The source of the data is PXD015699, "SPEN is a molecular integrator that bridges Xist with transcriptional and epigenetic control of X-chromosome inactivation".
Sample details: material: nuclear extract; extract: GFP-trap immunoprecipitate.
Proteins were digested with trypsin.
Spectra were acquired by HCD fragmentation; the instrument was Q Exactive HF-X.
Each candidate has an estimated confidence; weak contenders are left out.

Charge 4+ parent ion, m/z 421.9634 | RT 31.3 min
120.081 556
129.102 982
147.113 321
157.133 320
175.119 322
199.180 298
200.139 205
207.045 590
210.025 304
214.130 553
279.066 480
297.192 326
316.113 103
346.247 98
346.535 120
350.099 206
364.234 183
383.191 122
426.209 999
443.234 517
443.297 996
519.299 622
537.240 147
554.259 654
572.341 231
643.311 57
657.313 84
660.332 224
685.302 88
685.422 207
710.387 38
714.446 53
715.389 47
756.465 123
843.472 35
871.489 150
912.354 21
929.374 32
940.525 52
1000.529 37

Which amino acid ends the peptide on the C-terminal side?
K, that is, lysine.

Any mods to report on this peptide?
Nope.

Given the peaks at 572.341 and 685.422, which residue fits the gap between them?
Between the peaks lies a gap of 113.081, matching leucine or isoleucine (L/I), for which the residue mass is 113.084.

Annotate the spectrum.
m/z 147.113: y1
m/z 346.247: y3
m/z 443.297: y4
m/z 572.341: y5
m/z 685.422: y6
m/z 756.465: y7
m/z 871.489: y8
m/z 1000.529: y9
m/z 214.130: b2
m/z 426.209: b4
m/z 685.302: b6
m/z 929.374: b8
m/z 129.102: y1-H2O
m/z 537.240: b5-NH3
m/z 912.354: b8-NH3
m/z 657.313: a6
m/z 200.139: internal AK
m/z 297.192: internal PAK
m/z 316.113: internal EDA

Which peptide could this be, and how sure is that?
RGPDQMEDALEPAKK
Conf.: very strong
Other candidates: none found